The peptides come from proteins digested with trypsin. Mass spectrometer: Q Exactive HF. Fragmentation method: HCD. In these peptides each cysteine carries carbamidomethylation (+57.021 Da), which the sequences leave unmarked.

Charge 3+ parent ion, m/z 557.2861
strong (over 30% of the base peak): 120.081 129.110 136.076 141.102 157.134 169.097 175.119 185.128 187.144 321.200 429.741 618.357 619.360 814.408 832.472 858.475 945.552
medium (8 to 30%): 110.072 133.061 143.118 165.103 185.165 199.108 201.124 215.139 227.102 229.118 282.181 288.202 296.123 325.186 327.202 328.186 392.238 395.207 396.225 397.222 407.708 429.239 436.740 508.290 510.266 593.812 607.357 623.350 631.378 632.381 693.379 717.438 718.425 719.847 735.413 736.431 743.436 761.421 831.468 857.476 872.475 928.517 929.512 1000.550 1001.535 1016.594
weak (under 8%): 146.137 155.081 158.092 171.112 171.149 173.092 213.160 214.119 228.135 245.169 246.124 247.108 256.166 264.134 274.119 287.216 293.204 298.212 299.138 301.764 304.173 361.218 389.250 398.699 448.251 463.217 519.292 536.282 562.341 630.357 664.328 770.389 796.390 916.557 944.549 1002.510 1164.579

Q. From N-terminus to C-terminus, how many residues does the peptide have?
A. Number of residues: 13.

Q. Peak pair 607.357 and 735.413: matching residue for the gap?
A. The step is 128.056; glutamine (Q) has residue mass 128.059 and matches it.

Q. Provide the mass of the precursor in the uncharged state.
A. 1668.836 Da, calculated as (m/z − 1.00728) × 3.

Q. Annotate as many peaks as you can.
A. imm. H at 110.072 | imm. Y at 136.076 | y1-NH3 at 158.092 | y1 at 175.119 | a2 at 187.144 | b2 at 215.139 | b3-H2O at 325.186 | y3 at 395.207 | y7²⁺ at 436.740 | y4 at 508.290 | y5 at 607.357 | y10²⁺ at 664.328 | y11-NH3²⁺ at 719.847 | y6 at 735.413 | y7 at 872.475 | y9 at 1164.579

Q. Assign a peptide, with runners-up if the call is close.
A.
  TLQYYEHQVIGYR (high, 99%)

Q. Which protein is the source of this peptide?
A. Guanylate cyclase soluble subunit alpha-2 (GUCY1A2, P33402), residues 112 to 124.

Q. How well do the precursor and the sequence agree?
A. Since the calculated m/z is 557.2826, the error works out to +6.3 ppm.

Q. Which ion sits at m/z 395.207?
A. You are looking at y3 at m/z 395.207, which corresponds to the last 3 residues (GYR), charge 1+.

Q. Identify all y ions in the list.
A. y1, y3, y4, y5, y6, y7, y9 and y10.